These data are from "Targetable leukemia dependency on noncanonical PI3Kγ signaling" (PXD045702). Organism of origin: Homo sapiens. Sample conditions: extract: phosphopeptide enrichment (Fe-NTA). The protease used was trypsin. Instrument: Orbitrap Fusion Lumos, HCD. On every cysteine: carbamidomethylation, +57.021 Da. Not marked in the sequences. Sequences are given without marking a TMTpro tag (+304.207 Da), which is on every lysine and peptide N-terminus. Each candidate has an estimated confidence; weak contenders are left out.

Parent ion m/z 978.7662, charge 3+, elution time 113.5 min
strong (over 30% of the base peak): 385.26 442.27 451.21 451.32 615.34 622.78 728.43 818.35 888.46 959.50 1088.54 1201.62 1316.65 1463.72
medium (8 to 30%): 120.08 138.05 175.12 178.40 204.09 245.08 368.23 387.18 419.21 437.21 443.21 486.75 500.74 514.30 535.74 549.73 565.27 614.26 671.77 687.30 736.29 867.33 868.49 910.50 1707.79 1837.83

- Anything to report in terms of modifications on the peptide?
  Yes, it has oxidation on M2 and phosphorylation on S4.

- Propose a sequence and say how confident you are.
  HM(+15.99)DS(+79.97)QVEDEFDLEACLTEPLR
Confidence in the match: secure

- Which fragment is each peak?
  959.50: y8, 1088.54: y9, 451.21: b5-H3PO4 2+, 385.26: y3, 1316.65: y11, 1201.62: y10, 615.34: y5, 818.35: b11-H3PO4 2+, 888.46: y7, 1463.72: y12, 442.27: b1, 622.78: b8-H3PO4 2+, 728.43: y6, 671.77: b8 2+, 736.29: b9 2+, 867.33: b11 2+, 687.30: b9-H3PO4 2+, 500.74: b6-H3PO4 2+, 549.73: b6 2+, 175.12: y1, 514.30: y4, 1707.79: y14, 387.18: b4-H3PO4 2+, 614.26: b7 2+, 565.27: b7-H3PO4 2+, 120.08: imm(F), 368.23: y3-NH3, 245.08: int ED

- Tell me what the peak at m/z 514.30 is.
  m/z 514.30: y4, the last 4 residues (EPLR), charge 1+.

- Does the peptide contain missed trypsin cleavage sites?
  No missed sites.

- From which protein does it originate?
  Histone RNA hairpin-binding protein (SLBP, Q14493), residues 244 to 264.

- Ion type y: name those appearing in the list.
  y1, y3, y4, y5, y6, y7, y8, y9, y10, y11, y12 and y14.